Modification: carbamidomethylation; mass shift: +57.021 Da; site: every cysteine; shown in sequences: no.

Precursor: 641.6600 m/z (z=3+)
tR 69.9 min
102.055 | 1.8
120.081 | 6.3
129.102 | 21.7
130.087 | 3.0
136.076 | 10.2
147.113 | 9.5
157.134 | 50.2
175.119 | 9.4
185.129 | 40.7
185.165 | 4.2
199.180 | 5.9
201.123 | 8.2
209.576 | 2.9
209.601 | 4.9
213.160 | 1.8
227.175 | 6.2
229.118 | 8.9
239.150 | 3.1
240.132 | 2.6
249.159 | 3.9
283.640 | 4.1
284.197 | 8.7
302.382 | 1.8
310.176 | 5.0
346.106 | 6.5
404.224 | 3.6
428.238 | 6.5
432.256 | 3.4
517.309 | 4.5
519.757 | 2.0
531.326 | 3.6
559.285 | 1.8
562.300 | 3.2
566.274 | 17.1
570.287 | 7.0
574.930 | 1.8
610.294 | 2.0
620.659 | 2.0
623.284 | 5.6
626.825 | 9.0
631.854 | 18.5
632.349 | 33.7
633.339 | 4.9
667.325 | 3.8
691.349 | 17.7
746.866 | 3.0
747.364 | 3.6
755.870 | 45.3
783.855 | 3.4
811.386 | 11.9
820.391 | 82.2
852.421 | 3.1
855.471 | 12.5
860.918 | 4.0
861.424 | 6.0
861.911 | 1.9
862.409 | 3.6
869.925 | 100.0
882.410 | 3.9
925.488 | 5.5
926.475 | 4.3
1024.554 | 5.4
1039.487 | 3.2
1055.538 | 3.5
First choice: ALVEEEITRNTTPMYR - 99%
Modified residues: none; Molecular formula: C82H135N23O28S; Monoisotopic mass: 1921.9568 Da; Error: +0.7 ppm; Taxon: Homo sapiens; Precursor neutral mass: 1921.958 Da; Order taken from the database: N10-T11, P13-Y15
Labelled peaks: Imm-E at 102.055, Imm-Y at 136.076, a2+ at 157.134, y1+ at 175.119, b2+ at 185.129, LV-CO internal at 185.165, VE-CO internal at 201.123, LV internal at 213.160, VE internal at 229.118, y4++ at 283.640, b3+ at 284.197, y8++ at 519.757, y4+ at 566.274, y9++ at 570.287, y10++ at 626.825, y5+ at 667.325, y11++ at 691.349, y12-H2O++ at 746.866, y12-NH3++ at 747.364, y12++ at 755.870, y13-H2O++ at 811.386, y13++ at 820.391, y14-H2O++ at 860.918, y14-H2O++ isotope at 861.424, y14++ at 869.925, y7+ at 882.410, y15++ at 926.475

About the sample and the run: The sample under study is from Homo sapiens. Recorded for this sample: material: cultured breast cancer cells. The proteins had been digested by trypsin. Tandem mass spectra were obtained by HCD.